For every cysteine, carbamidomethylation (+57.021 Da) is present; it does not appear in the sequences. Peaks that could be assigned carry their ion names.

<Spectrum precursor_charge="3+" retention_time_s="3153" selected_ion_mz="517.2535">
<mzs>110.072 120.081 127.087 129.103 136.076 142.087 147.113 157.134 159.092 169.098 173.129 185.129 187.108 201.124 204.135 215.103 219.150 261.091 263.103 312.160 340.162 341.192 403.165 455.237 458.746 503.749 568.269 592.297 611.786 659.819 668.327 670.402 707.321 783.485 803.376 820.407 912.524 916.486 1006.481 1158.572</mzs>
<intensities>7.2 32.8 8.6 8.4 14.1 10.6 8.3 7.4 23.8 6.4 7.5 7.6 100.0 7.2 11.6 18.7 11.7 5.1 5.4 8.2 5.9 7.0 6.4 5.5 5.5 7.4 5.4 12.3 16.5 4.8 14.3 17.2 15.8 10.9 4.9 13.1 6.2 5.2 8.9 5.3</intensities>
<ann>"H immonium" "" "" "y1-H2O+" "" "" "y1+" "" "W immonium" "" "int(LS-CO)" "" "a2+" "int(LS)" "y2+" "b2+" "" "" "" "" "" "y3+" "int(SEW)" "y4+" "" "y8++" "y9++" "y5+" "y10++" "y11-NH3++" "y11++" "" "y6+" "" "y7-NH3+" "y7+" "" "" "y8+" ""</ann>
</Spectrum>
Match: DVLSEWLDHNHGK
How sure: 99%
Mass error: +4.2 ppm
Bond coverage: 11 of 12
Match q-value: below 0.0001
Measured neutral mass: 1548.739 Da

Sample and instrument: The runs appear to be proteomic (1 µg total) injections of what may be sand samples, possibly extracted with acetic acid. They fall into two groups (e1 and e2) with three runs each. Digestion enzyme: trypsin. Method used for fragmentation: HCD.